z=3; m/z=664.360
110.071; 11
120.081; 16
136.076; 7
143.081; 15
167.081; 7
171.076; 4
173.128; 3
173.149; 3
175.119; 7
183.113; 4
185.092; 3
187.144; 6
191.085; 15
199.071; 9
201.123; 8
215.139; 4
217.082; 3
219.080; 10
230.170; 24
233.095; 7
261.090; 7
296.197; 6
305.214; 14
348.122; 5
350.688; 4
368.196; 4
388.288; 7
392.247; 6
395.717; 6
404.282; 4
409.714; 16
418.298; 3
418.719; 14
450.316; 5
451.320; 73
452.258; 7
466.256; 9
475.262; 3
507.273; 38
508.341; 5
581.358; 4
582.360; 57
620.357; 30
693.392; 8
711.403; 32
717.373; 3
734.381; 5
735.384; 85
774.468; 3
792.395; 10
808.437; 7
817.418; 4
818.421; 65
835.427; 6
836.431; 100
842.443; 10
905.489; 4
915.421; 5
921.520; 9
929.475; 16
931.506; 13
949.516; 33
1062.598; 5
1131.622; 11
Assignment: [+304.2071]-SDLDTLLSMEMK[+304.2071] [near certain]
Mods: a TMTpro tag on the N-terminus and a TMTpro tag on K12
Monoisotopic mass: 1990.0612 Da
Protein match: Engulfment and cell motility protein 2 (ELMO2, Q96JJ3)
Location: 677-688
Taxon: Homo sapiens
Neutral mass: 1990.058 Da
Peak assignments: 836.431 is b5; 735.384 is b4; 451.320 is y1; 818.421 is b5-H2O; 582.360 is y2; 507.273 is b2; 949.516 is b6; 711.403 is y3; 620.357 is b3; 929.475 is y5; 191.085 is int. SM-CO; 305.214 is cleaved tag; 931.506 is b6-H2O; 1131.622 is b8-H2O; 219.080 is int. SM; 842.443 is y4; 199.071 is int. DT-H2O; 921.520 is a6; 693.392 is y3-H2O; 201.123 is int. LS; 261.090 is int. ME; 808.437 is a5; 233.095 is int. ME-CO; 392.247 is b1; 187.144 is int. TL-CO; 348.122 is int. SME; 1062.598 is b7; 215.139 is int. TL; 183.113 is int. LS-H2O; 717.373 is b4-H2O; 217.082 is int. DT; 173.128 is int. LS-CO

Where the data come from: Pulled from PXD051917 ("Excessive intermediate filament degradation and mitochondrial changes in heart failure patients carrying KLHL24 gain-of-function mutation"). organism=Homo sapiens. Proteins were proteolysed with trypsin. Instrument: Orbitrap Exploris 480, HCD.